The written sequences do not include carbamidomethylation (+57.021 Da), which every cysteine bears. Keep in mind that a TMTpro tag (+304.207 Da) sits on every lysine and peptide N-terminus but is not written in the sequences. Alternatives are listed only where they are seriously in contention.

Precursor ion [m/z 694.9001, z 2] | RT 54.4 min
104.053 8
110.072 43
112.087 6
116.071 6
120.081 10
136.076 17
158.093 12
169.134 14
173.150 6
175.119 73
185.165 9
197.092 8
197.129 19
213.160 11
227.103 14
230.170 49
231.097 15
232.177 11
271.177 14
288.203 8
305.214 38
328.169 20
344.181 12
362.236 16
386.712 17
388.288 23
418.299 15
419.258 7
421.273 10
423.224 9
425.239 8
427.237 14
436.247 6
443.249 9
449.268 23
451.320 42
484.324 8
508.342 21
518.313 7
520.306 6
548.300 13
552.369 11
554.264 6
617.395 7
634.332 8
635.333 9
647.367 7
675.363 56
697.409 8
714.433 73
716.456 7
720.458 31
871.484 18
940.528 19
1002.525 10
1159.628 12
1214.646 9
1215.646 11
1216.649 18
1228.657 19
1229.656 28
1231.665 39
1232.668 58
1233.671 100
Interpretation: GSPEPVMVLR
Conf.: 99%
Elemental formula: C55[13C]7H106N14[15N]2O17S | Calculated monoisotopic mass: 1387.7818 Da | Precursor error: +2.8 ppm | Matched intensity: 37% | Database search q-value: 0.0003
Ion assignments:
104.053,imm M
112.087,imm R-NH3
158.093,y1-NH3
175.119,y1
271.177,y2-NH3
288.203,y2
305.214,whole tag
328.169,internal-PVM
362.236,b1
421.273,a2
423.224,internal-PEPV
427.237,internal-PVMV
449.268,b2
518.313,y4
554.264,internal-PEPVM
647.367,a4
675.363,b4
697.409,y6-NH3
714.433,y6
871.484,b6
940.528,y8
1002.525,b7

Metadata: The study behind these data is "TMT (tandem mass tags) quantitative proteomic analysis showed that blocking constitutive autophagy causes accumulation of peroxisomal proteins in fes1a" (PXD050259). Sample organism: Arabidopsis thaliana. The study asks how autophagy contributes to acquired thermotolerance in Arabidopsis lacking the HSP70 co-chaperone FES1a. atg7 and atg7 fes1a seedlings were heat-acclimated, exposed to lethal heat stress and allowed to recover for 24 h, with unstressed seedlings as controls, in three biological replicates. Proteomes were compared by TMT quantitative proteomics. Experimental condition: material: seedlings; medium: MS solid medium. Proteins were digested with trypsin. Spectra were acquired by HCD fragmentation; the instrument was Q Exactive HF.